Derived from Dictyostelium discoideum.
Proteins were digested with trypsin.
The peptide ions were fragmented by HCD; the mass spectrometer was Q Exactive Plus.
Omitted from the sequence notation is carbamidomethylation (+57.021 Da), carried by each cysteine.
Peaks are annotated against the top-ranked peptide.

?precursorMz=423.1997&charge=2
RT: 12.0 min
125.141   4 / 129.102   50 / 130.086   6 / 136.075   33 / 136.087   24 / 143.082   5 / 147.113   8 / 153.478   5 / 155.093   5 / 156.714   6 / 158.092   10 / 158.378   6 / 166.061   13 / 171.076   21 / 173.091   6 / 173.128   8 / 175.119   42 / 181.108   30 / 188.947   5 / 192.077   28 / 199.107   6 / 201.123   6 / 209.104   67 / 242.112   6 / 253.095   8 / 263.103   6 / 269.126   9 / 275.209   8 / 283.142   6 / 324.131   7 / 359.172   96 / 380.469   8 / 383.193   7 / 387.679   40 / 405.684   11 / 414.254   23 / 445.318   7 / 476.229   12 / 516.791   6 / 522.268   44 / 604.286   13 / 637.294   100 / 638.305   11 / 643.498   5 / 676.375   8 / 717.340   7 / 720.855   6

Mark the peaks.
{"y1 +R": 175.12, "y4 +FAE": 522.27, "y5 +D": 637.29, "y6^2 +H": 387.68, "b2 +AH": 209.10, "b3 +D": 324.13, "y1-17": 158.09, "a2": 181.11, "int(HD)": 253.10, "int(DF)": 263.10}

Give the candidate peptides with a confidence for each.
AHDFAER
Confidence: 0.95

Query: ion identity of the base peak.
The signal at m/z 637.294 is annotated y5: the last 5 residues (DFAER), charge 1+.